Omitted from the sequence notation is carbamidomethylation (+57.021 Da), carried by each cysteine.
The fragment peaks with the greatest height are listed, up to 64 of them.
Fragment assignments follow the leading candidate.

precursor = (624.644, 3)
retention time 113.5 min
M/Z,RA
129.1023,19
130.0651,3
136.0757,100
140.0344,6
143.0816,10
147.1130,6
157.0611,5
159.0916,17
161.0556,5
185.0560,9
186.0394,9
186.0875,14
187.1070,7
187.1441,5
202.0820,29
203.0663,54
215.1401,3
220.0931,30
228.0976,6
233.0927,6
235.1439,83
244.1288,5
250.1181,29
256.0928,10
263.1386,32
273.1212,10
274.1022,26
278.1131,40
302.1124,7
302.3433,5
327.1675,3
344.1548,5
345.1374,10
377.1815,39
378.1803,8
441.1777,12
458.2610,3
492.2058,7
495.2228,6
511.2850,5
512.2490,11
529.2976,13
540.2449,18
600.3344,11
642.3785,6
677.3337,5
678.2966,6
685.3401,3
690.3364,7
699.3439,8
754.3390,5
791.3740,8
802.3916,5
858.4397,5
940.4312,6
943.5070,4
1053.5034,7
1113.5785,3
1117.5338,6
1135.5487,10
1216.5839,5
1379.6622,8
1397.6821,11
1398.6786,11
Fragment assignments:
- y2 +NS, 220.0931
- b2 +VY, 263.1386
- b3 +N, 377.1815
- b4 +Y, 540.2449
- b6 +VD, 754.3390
- b8 +WI, 1053.5034
- b11 +KDT, 1397.6821
- b11++, 699.3439
- y2-H2O, 202.0820
- y2-NH3, 203.0663
- y3-H2O, 273.1212
- y3-NH3, 274.1022
- y4-H2O, 344.1548
- y4-NH3, 345.1374
- y8-NH3, 802.3916
- y11-NH3, 1216.5839
- b11-H2O, 1379.6622
- b11-H2O++, 690.3364
- a2, 235.1439
- a4, 512.2490
- int(AA), 143.0816
- int(AN), 186.0875
- int(TI-CO), 187.1441
- int(TI), 215.1401
- int(KD), 244.1288
- int(YN-CO), 250.1181
- int(YN), 278.1131
- int(DW), 302.1124
- int(YNY), 441.1777
- int(IKDT), 458.2610
- int(NYVD), 492.2058
- immonium Y, 136.0757
- immonium W, 159.0916
- b11 isotope, 1398.6786
Rank 1: VYNYVDWIKDTIAANS
Confidence in the match: almost certain
Modifications: none
Calculated mass: 1870.9101 Da
Share of listed intensity explained: 77%
Bonds covered: 7 of 15

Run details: The proteins underwent trypsin digestion.